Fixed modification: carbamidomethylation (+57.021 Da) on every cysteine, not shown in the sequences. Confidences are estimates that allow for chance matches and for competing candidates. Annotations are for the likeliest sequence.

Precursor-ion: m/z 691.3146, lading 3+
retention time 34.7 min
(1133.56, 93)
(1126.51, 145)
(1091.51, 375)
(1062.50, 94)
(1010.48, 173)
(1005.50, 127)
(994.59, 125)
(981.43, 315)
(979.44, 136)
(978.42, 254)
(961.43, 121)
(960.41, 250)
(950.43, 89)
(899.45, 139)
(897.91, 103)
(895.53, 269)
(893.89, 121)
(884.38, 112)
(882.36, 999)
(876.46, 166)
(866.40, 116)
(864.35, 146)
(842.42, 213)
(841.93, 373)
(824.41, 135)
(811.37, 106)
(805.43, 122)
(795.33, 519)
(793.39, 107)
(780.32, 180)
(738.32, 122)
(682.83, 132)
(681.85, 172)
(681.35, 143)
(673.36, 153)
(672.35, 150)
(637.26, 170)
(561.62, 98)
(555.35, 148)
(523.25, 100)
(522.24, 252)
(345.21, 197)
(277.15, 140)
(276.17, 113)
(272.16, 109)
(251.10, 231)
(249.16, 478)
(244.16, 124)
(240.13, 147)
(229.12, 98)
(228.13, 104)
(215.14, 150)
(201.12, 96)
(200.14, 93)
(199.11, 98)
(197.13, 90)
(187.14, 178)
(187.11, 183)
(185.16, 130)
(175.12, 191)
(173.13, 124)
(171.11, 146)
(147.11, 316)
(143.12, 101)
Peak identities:
- y1 +K, 147.11
- y6, 637.26
- y8 +GT, 795.33
- y9 +S, 882.36
- y10 +V, 981.43
- b2 +FK, 276.17
- b4 +DM, 522.24
- b6 +EE, 780.32
- b8 +PT, 978.42
- b9 +L, 1091.51
- b16^2, 884.38
- y9-H2O, 864.35
- b8-H2O, 960.41
- a8, 950.43
Hits:
1. FKDMEEPTLVSGTDGCGTK, 99%
Modifications: only the fixed ones; Molecular formula: C86H138N22O33S2; Backbone bonds with an ion: 10 of 18; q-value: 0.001

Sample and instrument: enzyme=trypsin.